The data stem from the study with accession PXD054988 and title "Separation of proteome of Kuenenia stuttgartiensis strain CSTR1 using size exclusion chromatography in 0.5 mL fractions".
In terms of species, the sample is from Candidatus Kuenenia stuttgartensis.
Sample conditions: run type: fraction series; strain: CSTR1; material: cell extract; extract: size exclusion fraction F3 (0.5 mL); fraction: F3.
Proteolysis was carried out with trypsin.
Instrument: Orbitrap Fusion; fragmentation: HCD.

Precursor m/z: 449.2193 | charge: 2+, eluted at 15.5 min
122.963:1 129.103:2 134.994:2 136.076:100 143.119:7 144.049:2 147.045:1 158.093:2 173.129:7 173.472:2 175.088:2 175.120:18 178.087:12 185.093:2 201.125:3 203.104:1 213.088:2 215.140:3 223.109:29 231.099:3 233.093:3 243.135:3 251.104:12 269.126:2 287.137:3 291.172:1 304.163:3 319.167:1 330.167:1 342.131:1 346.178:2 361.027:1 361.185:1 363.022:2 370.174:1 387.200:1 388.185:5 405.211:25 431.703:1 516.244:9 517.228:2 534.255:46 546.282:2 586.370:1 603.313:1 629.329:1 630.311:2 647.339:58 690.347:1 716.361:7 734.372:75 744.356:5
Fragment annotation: 175.120 -> y1+ | 304.163 -> y2+ | 405.211 -> y3+ | 534.255 -> y4+ | 647.339 -> y5+ | 734.372 -> y6+ | 251.104 -> b2+ | 158.093 -> y1-NH3+ | 287.137 -> y2-NH3+ | 387.200 -> y3-H2O+ | 388.185 -> y3-NH3+ | 516.244 -> y4-H2O+ | 517.228 -> y4-NH3+ | 629.329 -> y5-H2O+ | 630.311 -> y5-NH3+ | 716.361 -> y6-H2O+ | 233.093 -> b2-H2O+ | 346.178 -> b3-H2O+ | 223.109 -> a2+ | 173.129 -> internal SI-CO | 201.125 -> internal SI | 203.104 -> internal ET-CO | 213.088 -> internal ET-H2O | 215.140 -> internal IE-CO | 231.099 -> internal ET | 243.135 -> internal IE | 330.167 -> internal SIE | 136.076 -> imm. Y
Likeliest peptide: YSIETER (prob. 99%)
Mods: none
Theoretical neutral mass: 896.4240 Da
Source protein: Putative ABC-type transport system (ATPase component) (KsCSTR_20420, Q1Q2T1)
Taxon: Kuenenia stuttgartiensis
Measured neutral mass: 896.424 Da
Stretches of unproven order: none